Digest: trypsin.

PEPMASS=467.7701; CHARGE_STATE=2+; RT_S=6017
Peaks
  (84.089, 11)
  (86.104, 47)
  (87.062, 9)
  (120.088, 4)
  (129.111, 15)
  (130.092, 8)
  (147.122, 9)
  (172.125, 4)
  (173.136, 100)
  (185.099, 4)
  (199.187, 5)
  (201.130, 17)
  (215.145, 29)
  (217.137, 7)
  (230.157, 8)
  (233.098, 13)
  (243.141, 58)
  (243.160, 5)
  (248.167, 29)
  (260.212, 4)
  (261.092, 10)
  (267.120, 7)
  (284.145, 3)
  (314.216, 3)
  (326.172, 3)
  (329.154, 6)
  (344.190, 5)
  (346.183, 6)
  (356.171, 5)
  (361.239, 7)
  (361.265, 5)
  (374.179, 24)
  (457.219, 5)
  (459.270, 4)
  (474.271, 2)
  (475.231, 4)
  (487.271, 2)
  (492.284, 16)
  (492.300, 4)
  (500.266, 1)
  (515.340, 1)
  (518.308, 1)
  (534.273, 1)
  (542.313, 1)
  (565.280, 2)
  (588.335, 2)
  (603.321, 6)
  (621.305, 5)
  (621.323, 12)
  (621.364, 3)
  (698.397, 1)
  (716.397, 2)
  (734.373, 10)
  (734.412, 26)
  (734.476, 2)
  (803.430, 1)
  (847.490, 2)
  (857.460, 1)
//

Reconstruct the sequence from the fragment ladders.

The precursor m/z of 467.7701 at charge 2+ translates to a neutral mass of 933.526 Da.

Take water plus a proton (19.018) as the start and read the y series from the C-terminus:
y2 248.167: +229.149 = a gap that could be K + T
y3 361.239: +113.072 = L/I
y4 492.284: +131.045 = M
y5 621.323: +129.039 = E
y6 734.412: +113.089 = L/I
y7 847.490: +113.078 = L/I
Delta mass, final y ion to intact peptide (MH+): 87.04 = S

Stepping through the b ions from the N-terminus, beginning from a proton (1.007):
b2 201.130: +200.123 = a gap that could be L/I + S, or T + V
b3 314.216: +113.086 = L/I

Result: SLLEML(229.149 Da), incomplete where a mass is shown. Leu and Ile weigh the same, so both are written L.

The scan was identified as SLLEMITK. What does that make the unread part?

TK weighs 229.143, for the gap of 229.149.
Its calculated mass is 933.521 Da, and the precursor gives 933.526.

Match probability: 0.99
Fragment ions:
248.167 y(2)+
361.239 y(3)+
492.284 y(4)+
621.323 y(5)+
734.412 y(6)+
847.490 y(7)+
201.130 b(2)+
314.216 b(3)+
230.157 y(2)-H2O+
474.271 y(4)-H2O+
603.321 y(5)-H2O+
716.397 y(6)-H2O+
459.270 p-NH3++
346.183 int MIT
374.179 int LEM